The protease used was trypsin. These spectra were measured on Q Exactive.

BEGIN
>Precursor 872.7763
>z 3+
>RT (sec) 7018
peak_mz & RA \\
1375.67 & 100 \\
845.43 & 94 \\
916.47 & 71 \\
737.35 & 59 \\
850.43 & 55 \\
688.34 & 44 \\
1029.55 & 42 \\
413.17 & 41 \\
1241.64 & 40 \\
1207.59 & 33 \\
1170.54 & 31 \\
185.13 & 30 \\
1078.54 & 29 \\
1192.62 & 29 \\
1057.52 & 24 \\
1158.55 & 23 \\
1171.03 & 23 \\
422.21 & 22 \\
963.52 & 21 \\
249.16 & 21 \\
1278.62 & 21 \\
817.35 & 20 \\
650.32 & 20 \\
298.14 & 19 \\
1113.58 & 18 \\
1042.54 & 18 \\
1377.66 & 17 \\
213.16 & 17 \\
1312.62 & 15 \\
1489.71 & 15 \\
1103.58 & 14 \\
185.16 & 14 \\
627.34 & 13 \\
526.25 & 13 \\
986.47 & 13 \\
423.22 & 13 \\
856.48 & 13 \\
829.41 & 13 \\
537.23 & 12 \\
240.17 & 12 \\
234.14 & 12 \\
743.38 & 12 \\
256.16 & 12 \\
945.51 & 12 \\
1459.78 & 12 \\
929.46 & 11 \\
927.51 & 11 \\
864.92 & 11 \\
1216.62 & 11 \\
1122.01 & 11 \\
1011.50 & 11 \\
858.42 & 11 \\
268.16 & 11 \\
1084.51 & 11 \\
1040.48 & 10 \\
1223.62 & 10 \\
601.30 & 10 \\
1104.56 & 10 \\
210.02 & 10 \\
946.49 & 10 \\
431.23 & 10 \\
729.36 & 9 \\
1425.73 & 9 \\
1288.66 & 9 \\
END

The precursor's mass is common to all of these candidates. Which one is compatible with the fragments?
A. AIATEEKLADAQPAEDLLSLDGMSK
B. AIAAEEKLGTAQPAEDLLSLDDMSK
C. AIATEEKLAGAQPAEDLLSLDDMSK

Answer: A
Matching the b and y ions to the spectrum gives 20 for A, 4 for B and 7 for C.

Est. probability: 0.99
Identified fragments: 234.14 y2, 422.21 y4, 537.23 y5, 650.32 y6, 737.35 y7, 850.43 y8, 963.52 y9, 1078.54 y10, 1207.59 y11, 1278.62 y12, 1375.67 y13, 688.34 y13++, 185.13 b2, 256.16 b3, 743.38 b7, 856.48 b8, 927.51 b9, 1042.54 b10, 1113.58 b11, 1241.64 b12, 945.51 y9-H2O, 946.49 y9-NH3, 1057.52 y20-NH3++, 1223.62 b12-H2O, 298.14 int. PAE, 413.17 int. PAED, 526.25 int. PAEDL